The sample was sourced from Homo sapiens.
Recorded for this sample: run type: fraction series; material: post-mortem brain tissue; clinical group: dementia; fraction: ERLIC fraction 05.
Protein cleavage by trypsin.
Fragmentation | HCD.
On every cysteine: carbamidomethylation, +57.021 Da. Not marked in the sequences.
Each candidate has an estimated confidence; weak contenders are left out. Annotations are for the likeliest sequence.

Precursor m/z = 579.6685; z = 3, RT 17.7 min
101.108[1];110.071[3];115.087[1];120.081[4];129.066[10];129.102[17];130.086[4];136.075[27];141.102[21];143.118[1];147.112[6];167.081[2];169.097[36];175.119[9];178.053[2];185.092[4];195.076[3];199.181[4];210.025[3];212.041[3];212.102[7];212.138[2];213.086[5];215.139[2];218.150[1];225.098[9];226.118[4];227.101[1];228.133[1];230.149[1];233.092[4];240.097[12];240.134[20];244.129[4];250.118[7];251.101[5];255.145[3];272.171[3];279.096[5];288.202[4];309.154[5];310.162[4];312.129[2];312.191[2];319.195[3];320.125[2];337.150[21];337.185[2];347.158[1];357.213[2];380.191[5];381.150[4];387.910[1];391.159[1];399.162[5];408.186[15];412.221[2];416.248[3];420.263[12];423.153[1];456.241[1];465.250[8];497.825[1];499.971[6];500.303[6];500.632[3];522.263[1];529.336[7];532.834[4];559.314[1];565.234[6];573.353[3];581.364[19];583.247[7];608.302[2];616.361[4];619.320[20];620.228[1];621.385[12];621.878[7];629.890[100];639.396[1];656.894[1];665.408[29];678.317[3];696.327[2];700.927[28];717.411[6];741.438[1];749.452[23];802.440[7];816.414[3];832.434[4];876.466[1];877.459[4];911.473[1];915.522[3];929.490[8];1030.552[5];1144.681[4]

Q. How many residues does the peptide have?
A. It has 17 residues.

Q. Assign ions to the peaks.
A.
101.108 imm K
141.102 int. PA-28
169.097 int. PA
175.119 y1
212.102 a2
226.118 int. QP
240.097 b2
240.134 int. PAA
255.145 y2-17
272.171 y2
309.154 a3
320.125 b3-17
337.150 b3
337.185 int. PAAP
380.191 a4
391.159 b4-17
408.186 b4
499.971 y15^3
500.303 y15^3 M+1
532.834 y10^2
581.364 y11^2
629.890 y12^2
639.396 y6
656.894 y13-17^2
665.408 y13^2
700.927 y14^2
749.452 y15^2
1144.681 y11-17

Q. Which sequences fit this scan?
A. [Gln->pyro-Glu]-QQPAAPPAVVRAPAKPR
Confidence: 99%
Other contenders: none